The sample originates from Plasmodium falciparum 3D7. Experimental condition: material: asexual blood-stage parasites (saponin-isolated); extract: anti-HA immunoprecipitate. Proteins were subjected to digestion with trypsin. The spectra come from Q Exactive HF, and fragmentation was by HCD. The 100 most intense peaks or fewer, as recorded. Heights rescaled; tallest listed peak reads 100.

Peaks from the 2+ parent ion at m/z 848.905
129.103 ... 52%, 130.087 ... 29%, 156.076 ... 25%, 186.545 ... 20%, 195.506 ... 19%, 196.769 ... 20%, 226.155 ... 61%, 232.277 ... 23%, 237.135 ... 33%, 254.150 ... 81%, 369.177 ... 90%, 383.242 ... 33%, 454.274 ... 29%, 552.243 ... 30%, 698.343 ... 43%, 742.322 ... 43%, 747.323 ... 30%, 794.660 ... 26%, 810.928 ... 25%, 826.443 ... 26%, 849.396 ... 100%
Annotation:
383.242 → y3
454.274 → y4
698.343 → y6
826.443 → y7
254.150 → b2
369.177 → b3
742.322 → b6
129.103 → y1-H2O
130.087 → y1-NH3
226.155 → a2
237.135 → internal HV
Possible sequences: {"[Delta:H(2)C(2)]-INDC[Carbamidomethyl]NVEKDEAHVK": 0.90}
Modified residues: an acetaldehyde adduct on the N-terminus and carbamidomethylation on C4
Explained intensity: 62%
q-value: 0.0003
Protein: Merozoite surface protein 1 (MSP1, Q8I0U8)
Position in protein: 1525-1538
Protein's organism: Plasmodium falciparum